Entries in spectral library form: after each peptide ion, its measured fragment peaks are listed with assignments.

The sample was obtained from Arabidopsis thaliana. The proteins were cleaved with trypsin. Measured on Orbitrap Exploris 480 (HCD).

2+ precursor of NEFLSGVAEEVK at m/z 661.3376
120.081 | 99 immonium F; 126.055 | 28; 129.102 | 89 y1-H2O; 130.065 | 32; 130.086 | 36 y1-NH3;
136.076 | 100; 141.102 | 9; 143.118 | 16; 144.066 | 7; 147.113 | 67 y1;
155.082 | 10; 157.133 | 7; 159.092 | 7; 169.097 | 7; 170.060 | 11;
171.076 | 24; 173.092 | 9; 173.128 | 10; 175.119 | 50; 183.149 | 75;
185.091 | 8; 185.165 | 8; 187.144 | 10; 189.087 | 18; 195.089 | 8;
197.129 | 11; 199.071 | 23; 199.108 | 10; 201.087 | 8; 201.123 | 27;
207.113 | 7; 211.144 | 52; 215.139 | 28; 216.098 | 52 a2; 217.081 | 7;
226.082 | 14 b2-H2O; 227.103 | 11; 228.134 | 12 internal GVA; 229.117 | 9; 233.129 | 29;
233.163 | 25; 235.118 | 11; 239.115 | 18; 243.134 | 9; 244.093 | 49 b2;
246.182 | 8 y2; 249.127 | 7; 249.160 | 20; 260.196 | 25; 261.123 | 14;
278.116 | 7; 332.125 | 8; 374.211 | 7; 377.165 | 8; 385.218 | 8;
391.161 | 37 b3; 498.304 | 12; 504.269 | 7 y4; 575.304 | 14 y5; 612.311 | 10;
619.281 | 7; 633.371 | 71; 635.305 | 8; 644.308 | 7; 667.394 | 9;
673.331 | 8; 731.398 | 19 y7; 746.860 | 7; 747.356 | 8 b7; 755.866 | 8;
756.361 | 11; 762.387 | 7; 771.385 | 19; 771.875 | 7; 796.437 | 14;
803.382 | 17; 818.427 | 49 y8; 820.409 | 9; 820.892 | 8; 823.875 | 8;
829.408 | 9; 829.908 | 12; 855.428 | 7; 867.419 | 7; 867.944 | 9;
876.450 | 35; 877.939 | 8; 886.449 | 9; 897.480 | 21; 908.446 | 18;
931.516 | 31 y9; 932.495 | 13; 994.483 | 10; 1034.544 | 16; 1035.534 | 11;
1060.533 | 9; 1061.551 | 7 y10-NH3; 1078.591 | 24 y10; 1079.576 | 12; 1197.591 | 10
Estimated confidence: almost certain

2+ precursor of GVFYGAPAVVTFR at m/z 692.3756
120.081 | 100 immonium F; 129.103 | 40 a2; 130.087 | 8; 136.076 | 33 immonium Y; 141.102 | 5 internal AP-CO;
143.118 | 7 internal AV-CO; 147.113 | 14; 157.097 | 8 b2; 158.092 | 7 y1-NH3; 159.093 | 4;
169.098 | 6 internal AP; 169.134 | 10; 171.113 | 4 internal AV; 173.129 | 3 internal VT-CO; 175.119 | 34 y1;
177.103 | 8; 183.114 | 4 internal VT-H2O; 183.149 | 3; 185.129 | 3; 187.108 | 7;
187.144 | 3; 191.118 | 5; 197.129 | 4; 199.181 | 6; 200.141 | 4;
201.123 | 5 internal VT; 205.097 | 3; 211.144 | 4; 213.087 | 7; 215.138 | 4;
218.149 | 3; 219.113 | 5; 221.092 | 4 internal YG; 221.129 | 11 internal TF-CO; 227.103 | 5;
227.176 | 5; 228.134 | 11; 240.134 | 4 internal APA; 247.144 | 3 internal VF; 249.124 | 4 internal TF;
256.164 | 3; 259.143 | 5; 268.165 | 4 internal PAV; 283.144 | 18 internal FY-CO; 298.176 | 3;
298.214 | 4; 299.215 | 7; 304.166 | 11 b3; 305.161 | 9 y2-NH3; 311.139 | 5 internal FY;
326.172 | 17; 337.191 | 3; 342.258 | 3; 368.161 | 10 internal FYG; 370.254 | 4;
376.201 | 4; 377.203 | 5; 395.234 | 6 y7 2+; 404.236 | 4; 405.217 | 3;
440.214 | 11; 448.235 | 5; 449.242 | 5; 468.224 | 3; 502.266 | 3;
522.301 | 3 y4; 544.774 | 3; 545.285 | 5; 553.302 | 4; 564.302 | 5;
564.802 | 5; 567.299 | 3; 621.375 | 3 y5; 629.296 | 3; 674.414 | 5;
675.413 | 10; 732.391 | 24; 758.330 | 7; 764.375 | 3; 789.279 | 3;
789.463 | 67 y7; 813.492 | 3; 831.462 | 10; 843.440 | 4; 853.425 | 4;
860.502 | 12 y8; 871.416 | 9; 917.523 | 55 y9; 944.550 | 3; 992.506 | 4;
993.497 | 4; 1032.528 | 3; 1041.538 | 4; 1080.585 | 27 y10; 1089.548 | 3;
1090.560 | 3; 1127.611 | 8; 1214.611 | 3; 1227.664 | 9 y11; 1228.640 | 4
Estimated confidence: almost certain